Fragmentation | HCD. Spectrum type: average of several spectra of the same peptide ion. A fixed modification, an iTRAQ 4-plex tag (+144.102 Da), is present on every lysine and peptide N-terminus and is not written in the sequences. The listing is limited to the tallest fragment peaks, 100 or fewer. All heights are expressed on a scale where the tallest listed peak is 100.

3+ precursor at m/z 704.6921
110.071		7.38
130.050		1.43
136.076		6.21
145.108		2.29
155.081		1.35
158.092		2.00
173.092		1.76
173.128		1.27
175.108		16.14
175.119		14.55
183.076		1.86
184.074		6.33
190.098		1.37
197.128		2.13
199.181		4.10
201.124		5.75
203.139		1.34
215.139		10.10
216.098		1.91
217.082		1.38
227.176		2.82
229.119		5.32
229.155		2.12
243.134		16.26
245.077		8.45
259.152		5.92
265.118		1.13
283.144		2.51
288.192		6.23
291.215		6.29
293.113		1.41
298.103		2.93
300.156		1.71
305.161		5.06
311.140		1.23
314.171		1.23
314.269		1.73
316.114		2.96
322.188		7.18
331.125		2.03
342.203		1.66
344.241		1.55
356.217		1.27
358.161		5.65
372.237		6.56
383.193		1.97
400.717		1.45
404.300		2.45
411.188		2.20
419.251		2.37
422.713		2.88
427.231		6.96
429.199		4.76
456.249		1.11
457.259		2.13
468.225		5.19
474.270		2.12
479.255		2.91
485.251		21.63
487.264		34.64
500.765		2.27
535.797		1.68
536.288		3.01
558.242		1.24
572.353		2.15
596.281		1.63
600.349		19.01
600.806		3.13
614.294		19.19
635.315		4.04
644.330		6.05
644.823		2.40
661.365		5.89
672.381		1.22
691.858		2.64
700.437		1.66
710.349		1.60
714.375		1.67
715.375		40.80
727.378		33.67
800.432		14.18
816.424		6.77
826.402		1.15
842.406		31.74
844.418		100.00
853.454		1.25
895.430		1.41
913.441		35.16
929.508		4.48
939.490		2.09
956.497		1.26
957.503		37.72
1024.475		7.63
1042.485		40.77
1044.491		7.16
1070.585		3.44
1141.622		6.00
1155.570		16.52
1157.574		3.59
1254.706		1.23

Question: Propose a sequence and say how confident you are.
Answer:
* NIDIDEIIEADLEYFR | confident

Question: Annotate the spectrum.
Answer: {"136.076": "immonium Y", "145.108": "cleaved tag", "158.092": "y1-NH3", "175.119": "y1", "199.181": "internal II-CO", "201.124": "internal ID-CO", "215.139": "internal EI-CO", "217.082": "internal DE-CO", "227.176": "internal II", "229.119": "internal ID", "243.134": "internal EI", "245.077": "internal DE", "259.152": "b1", "265.118": "internal EY-CO", "283.144": "internal YF-CO", "293.113": "internal EY", "298.103": "internal EAD-H2O", "300.156": "internal ADL", "305.161": "y2-NH3", "311.140": "internal YF", "314.171": "internal IEA", "316.114": "internal EAD", "322.188": "y2", "342.203": "internal IDI", "344.241": "a2", "356.217": "internal EII", "358.161": "internal IDE", "372.237": "b2", "429.199": "internal IEAD", "468.225": "y3-NH3", "485.251": "y3", "487.264": "b3", "572.353": "a4", "596.281": "y4-H2O", "600.349": "b4", "614.294": "y4", "710.349": "y5-NH3", "715.375": "b5", "727.378": "y5", "816.424": "a6", "826.402": "b6-H2O", "842.406": "y6", "844.418": "b6", "895.430": "y7-H2O", "913.441": "y7", "929.508": "a7", "939.490": "b7-H2O", "957.503": "b7", "1024.475": "y8-H2O", "1042.485": "y8", "1070.585": "b8", "1155.570": "y9"}